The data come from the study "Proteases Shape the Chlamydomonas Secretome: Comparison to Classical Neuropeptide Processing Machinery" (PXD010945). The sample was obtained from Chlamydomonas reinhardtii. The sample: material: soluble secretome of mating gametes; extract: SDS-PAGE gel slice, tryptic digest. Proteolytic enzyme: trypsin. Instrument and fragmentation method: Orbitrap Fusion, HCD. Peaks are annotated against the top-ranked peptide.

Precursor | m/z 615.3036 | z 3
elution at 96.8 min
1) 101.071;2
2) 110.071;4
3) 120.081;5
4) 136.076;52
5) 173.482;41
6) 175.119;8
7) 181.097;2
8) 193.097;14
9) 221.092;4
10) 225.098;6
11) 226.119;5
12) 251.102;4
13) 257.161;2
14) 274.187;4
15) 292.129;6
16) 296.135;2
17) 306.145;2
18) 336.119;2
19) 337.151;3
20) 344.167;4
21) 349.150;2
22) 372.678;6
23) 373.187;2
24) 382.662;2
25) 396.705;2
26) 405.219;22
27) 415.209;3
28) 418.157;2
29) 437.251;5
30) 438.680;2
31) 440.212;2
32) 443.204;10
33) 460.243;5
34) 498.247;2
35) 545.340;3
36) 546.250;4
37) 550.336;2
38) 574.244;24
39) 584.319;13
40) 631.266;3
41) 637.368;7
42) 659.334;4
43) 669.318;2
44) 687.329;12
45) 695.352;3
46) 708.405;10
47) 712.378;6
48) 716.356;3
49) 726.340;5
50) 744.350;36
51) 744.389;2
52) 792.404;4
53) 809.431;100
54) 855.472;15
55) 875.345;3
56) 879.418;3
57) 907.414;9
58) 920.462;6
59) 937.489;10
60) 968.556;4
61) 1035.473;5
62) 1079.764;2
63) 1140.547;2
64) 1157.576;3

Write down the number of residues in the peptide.
Peptide length = 15 residues.

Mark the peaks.
imm(Q)	101.071
imm(H)	110.071
imm(F)	120.081
imm(Y)	136.076
y1	175.119
int GY-CO	193.097
int GY	221.092
b2	225.098
int QP	226.119
y2-NH3	257.161
y2	274.187
int YQ	292.129
b3	296.135
int SAF	306.145
b6++	344.167
int GYQ	349.150
b7++	372.678
int PQF	373.187
y6-NH3++	396.705
y6++	405.219
a4	415.209
y3	437.251
b4	443.204
a5	546.250
b5	574.244
y4	584.319
a6	659.334
b6-H2O	669.318
b6	687.329
y5-NH3	695.352
y5	712.378
a7	716.356
b7-H2O	726.340
b7	744.350
y6-NH3	792.404
y6	809.431
a8	879.418
b8	907.414
y7-NH3	920.462
y7	937.489
b9	1035.473
y9-NH3	1140.547
y9	1157.576

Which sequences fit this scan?
HSAFMIGYQPQFYVR
Assignment confidence: 99%
Lower-ranked matches: -

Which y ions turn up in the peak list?
y1, y2, y3, y4, y5, y6, y7 and y9.

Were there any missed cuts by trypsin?
Missed cleavages: none.

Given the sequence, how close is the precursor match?
Calculation gives m/z 615.3031, hence an error of +0.8 ppm.

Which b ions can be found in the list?
b2, b3, b4, b5, b6, b7, b8 and b9.